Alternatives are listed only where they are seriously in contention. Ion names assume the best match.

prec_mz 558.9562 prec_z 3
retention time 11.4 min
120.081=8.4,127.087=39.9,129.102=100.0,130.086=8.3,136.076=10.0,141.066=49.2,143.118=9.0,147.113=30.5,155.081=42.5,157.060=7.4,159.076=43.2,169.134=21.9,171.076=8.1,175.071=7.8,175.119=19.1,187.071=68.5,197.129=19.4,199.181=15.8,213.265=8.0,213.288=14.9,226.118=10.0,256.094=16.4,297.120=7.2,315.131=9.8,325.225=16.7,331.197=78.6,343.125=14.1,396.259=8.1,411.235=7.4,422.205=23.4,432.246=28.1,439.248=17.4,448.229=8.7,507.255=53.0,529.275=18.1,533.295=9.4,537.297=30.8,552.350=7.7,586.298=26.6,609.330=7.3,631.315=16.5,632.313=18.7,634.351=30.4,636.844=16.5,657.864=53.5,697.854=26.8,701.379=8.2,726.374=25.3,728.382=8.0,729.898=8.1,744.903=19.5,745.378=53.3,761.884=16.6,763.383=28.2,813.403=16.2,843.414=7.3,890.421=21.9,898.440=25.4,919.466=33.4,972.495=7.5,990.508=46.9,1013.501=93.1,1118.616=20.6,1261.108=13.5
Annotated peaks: y1-H2O (129.102), y1-NH3 (130.086), y1 (147.113), internal-SS-H2O (157.060), a2 (159.076), internal-PV-CO (169.134), internal-SS (175.071), b2 (187.071), internal-PV (197.129), b3-H2O (256.094), internal-PVK (325.225), y3 (331.197), b4-H2O (343.125), internal-PVKA (396.259), y4 (432.246), b10-NH3^2 (448.229), y5 (533.295), internal-PVKAGV (552.350), y12^2 (609.330), y6 (634.351), y13^2 (657.864), y14^2 (701.379), y15^2 (744.903), y7-H2O (745.378), y7 (763.383), b9 (813.403), y9 (919.466), y10-H2O (972.495), y10 (990.508), y11 (1118.616)
Call: ADSSPVKAGVETTTPSK
Estimated confidence: 0.99
Elemental formula: C70H119N19O28
Calculated monoisotopic mass: 1673.8472 Da
Explained intensity: 53%
Bonds covered: 14 of 16
Observed mass: 1673.847 Da
Order taken from the database: A1-D2, P15-S16

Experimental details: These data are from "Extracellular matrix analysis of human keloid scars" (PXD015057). The sample was prepared from Homo sapiens. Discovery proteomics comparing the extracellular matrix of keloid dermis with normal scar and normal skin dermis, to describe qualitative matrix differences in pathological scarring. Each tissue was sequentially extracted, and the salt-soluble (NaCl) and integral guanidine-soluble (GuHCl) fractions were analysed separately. Experimental condition: material: dermis (de-epithelialized skin); extract: 0.5 M sodium chloride (loosely bound ECM fraction). The proteins had been digested by trypsin. Instrument of acquisition: Q Exactive.